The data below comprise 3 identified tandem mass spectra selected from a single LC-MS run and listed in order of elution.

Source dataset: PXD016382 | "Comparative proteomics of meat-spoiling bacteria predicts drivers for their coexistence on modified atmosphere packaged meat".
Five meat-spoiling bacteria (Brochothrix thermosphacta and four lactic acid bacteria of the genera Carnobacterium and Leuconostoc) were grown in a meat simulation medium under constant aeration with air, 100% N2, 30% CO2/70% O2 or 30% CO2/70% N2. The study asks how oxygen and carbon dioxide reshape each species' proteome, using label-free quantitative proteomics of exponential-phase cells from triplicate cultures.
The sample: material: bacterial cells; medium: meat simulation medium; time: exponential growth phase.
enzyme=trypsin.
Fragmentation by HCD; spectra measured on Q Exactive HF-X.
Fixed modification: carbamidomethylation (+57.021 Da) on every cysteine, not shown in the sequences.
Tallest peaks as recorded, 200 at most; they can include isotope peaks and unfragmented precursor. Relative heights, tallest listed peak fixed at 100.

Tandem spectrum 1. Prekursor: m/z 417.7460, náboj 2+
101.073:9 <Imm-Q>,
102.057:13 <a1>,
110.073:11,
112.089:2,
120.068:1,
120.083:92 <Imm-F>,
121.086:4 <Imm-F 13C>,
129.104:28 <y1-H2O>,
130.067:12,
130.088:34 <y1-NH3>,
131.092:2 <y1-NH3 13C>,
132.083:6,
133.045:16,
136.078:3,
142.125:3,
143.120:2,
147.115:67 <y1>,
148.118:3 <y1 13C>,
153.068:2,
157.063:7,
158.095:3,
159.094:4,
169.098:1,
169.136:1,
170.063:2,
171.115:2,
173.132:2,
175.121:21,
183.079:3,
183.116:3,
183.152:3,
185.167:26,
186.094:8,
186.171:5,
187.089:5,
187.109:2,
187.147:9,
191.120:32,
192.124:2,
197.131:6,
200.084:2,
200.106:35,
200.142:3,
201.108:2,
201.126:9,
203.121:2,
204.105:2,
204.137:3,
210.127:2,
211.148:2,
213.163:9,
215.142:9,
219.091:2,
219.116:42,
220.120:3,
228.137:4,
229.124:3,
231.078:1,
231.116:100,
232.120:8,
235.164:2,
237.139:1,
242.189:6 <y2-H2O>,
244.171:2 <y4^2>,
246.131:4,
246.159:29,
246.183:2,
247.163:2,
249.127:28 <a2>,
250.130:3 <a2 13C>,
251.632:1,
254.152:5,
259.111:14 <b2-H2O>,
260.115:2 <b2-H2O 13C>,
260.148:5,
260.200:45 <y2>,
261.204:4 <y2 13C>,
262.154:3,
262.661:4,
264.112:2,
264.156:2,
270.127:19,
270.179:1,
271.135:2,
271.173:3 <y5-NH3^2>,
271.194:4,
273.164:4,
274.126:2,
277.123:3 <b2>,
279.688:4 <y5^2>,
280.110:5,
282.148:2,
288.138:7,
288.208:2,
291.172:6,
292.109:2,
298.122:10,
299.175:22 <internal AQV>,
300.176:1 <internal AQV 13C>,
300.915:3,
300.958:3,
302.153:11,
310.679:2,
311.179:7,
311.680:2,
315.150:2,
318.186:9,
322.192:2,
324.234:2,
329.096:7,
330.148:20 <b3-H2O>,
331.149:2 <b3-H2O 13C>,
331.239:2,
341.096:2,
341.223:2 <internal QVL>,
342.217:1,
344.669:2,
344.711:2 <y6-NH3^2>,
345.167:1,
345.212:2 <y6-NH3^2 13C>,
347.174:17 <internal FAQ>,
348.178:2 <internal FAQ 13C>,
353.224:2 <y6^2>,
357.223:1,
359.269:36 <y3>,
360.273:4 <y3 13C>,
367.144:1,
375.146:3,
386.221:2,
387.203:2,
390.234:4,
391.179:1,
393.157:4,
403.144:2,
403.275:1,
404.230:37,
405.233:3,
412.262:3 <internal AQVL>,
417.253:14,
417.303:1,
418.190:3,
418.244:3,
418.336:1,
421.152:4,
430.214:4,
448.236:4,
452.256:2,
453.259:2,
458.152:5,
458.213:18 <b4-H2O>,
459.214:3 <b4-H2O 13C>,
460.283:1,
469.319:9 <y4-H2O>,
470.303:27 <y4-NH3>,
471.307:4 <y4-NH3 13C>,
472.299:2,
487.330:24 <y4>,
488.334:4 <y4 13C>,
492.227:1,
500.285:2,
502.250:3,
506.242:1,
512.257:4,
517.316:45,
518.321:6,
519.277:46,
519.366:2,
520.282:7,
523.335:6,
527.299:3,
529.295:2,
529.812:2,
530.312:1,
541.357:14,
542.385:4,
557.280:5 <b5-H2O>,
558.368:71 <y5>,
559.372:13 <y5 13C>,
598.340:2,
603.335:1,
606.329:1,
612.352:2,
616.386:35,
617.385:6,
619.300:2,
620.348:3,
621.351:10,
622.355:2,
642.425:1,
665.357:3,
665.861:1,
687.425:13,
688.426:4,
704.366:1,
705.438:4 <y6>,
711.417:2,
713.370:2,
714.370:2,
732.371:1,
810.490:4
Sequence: EFAQVLK
Estimated probability: 99%
Not ruled out: none
PTMs: none
Elemental formula: C39H63N9O11
Bond coverage: 6 of 6
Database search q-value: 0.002
Neutral mass: 833.477 Da
Likely interfering peptide: FAVIGTAR [z=2] - 175.121: y1, 219.116: b2, 246.159: y2, 318.186: b3, 404.230: y4, 517.316: y5, 616.386: y6, 687.425: y7

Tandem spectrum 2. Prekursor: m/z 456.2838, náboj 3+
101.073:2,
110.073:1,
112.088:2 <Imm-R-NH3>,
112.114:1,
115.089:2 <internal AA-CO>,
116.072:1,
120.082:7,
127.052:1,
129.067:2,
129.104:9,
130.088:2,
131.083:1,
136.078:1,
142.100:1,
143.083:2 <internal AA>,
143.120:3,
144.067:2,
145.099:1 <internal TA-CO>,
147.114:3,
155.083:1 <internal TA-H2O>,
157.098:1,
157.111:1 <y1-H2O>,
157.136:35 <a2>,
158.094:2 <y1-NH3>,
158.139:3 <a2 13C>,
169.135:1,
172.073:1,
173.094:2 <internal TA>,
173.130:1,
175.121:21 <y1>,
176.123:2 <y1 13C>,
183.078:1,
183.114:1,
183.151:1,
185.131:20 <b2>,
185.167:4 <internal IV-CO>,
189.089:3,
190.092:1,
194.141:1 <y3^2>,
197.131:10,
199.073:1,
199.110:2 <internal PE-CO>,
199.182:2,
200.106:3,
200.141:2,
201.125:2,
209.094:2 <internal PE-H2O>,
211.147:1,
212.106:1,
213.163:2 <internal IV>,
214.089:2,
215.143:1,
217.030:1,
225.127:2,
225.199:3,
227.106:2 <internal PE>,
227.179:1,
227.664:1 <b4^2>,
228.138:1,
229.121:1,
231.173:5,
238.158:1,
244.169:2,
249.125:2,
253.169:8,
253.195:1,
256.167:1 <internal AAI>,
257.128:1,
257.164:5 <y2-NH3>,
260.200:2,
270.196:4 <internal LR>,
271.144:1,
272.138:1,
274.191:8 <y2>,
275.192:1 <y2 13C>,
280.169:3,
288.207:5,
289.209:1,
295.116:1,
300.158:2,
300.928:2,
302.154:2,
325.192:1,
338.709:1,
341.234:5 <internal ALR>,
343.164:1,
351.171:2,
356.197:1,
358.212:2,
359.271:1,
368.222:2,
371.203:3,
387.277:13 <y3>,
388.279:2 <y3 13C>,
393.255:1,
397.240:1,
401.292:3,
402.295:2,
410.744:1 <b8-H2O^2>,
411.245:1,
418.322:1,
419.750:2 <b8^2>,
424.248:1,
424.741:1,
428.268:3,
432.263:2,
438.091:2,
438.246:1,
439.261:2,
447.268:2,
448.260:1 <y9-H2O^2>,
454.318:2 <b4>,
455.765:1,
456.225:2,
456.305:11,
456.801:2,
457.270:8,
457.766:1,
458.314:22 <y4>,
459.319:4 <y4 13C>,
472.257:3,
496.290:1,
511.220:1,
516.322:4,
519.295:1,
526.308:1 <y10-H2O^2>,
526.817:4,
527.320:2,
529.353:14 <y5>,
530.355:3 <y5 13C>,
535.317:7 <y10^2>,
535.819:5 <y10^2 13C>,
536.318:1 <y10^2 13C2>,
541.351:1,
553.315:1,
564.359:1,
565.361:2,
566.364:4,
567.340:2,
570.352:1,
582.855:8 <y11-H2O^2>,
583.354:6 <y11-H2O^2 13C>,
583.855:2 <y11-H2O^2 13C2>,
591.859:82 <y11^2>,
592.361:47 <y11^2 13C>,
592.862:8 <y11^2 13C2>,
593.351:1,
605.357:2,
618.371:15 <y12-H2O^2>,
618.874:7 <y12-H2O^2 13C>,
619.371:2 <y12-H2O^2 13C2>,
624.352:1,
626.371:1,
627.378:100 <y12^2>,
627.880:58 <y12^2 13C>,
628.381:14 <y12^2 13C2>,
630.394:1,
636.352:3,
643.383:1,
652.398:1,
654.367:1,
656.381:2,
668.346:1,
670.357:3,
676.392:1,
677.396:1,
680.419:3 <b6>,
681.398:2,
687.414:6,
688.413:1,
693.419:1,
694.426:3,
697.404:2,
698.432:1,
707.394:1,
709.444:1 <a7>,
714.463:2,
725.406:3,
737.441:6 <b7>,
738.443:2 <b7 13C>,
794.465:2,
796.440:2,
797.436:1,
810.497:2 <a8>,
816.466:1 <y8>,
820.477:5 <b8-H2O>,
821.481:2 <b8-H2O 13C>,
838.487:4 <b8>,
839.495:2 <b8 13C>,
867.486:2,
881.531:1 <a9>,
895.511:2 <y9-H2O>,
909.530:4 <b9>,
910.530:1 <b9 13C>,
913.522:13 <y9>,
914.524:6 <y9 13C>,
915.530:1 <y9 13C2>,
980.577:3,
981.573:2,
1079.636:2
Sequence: LALRPEGTAAIVR
Estimated probability: 99%
Not ruled out: none
PTMs: none
Elemental formula: C60H107N19O17
Bond coverage: 12 of 12
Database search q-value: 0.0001
Neutral mass: 1365.830 Da

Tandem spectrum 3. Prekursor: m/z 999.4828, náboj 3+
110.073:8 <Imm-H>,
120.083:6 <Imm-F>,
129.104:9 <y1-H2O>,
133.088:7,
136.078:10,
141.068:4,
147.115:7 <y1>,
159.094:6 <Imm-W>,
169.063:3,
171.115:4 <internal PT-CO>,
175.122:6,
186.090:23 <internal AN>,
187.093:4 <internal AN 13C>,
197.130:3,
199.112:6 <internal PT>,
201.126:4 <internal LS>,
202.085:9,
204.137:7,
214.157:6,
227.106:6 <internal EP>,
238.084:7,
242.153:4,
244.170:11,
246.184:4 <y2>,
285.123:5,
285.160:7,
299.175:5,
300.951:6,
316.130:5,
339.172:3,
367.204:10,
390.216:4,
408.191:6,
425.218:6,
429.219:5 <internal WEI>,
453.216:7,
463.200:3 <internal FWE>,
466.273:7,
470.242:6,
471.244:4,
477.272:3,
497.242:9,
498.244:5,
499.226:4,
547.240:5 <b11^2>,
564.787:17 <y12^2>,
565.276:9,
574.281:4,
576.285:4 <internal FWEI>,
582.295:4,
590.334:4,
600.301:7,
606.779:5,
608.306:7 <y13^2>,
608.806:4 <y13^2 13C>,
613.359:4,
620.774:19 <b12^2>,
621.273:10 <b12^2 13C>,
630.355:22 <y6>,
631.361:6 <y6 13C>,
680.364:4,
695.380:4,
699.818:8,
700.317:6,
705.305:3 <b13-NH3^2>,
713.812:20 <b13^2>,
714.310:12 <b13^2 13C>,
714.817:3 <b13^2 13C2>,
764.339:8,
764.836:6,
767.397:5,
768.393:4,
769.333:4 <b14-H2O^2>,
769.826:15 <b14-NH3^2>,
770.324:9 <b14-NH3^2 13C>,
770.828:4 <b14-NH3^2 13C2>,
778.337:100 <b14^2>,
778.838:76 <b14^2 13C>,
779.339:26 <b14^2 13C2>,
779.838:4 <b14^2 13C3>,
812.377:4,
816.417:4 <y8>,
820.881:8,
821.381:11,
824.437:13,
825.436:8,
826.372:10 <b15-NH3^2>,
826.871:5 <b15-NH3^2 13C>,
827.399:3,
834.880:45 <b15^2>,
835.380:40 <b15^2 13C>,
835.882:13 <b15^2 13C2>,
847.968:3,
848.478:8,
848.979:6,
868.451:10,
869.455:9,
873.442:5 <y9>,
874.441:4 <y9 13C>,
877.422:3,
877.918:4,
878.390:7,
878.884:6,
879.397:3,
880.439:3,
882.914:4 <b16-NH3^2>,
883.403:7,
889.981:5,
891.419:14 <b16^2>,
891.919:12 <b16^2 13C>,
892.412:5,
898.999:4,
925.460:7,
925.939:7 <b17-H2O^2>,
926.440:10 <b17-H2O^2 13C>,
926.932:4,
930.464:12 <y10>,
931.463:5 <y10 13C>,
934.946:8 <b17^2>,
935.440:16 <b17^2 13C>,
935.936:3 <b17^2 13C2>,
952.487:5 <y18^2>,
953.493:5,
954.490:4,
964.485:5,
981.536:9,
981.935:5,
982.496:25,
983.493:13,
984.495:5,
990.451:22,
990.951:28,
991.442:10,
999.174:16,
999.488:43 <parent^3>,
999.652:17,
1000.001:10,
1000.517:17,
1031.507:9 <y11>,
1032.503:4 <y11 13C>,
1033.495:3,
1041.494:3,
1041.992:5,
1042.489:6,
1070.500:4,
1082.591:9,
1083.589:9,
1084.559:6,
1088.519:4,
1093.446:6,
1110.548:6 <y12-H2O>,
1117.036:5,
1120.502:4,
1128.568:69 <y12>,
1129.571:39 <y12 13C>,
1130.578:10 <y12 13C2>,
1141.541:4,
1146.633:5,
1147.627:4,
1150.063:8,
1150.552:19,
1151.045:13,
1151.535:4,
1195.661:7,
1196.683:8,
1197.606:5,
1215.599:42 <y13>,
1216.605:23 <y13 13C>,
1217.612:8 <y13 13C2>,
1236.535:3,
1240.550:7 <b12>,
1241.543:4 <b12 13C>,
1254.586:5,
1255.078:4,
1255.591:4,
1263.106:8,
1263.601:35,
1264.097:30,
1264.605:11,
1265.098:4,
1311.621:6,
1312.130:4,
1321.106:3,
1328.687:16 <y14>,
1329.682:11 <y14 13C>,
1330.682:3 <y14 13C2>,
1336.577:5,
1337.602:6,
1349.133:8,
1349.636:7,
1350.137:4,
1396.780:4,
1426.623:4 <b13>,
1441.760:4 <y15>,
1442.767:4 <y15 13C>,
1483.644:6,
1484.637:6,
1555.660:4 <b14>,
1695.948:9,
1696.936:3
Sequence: NNGGGHANHSFFWEILSPTGGGEPTGEVK
Estimated probability: 90%
Not ruled out: none
PTMs: none
Elemental formula: C132H190N38O43
Bond coverage: 14 of 28
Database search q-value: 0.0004
Neutral mass: 2995.427 Da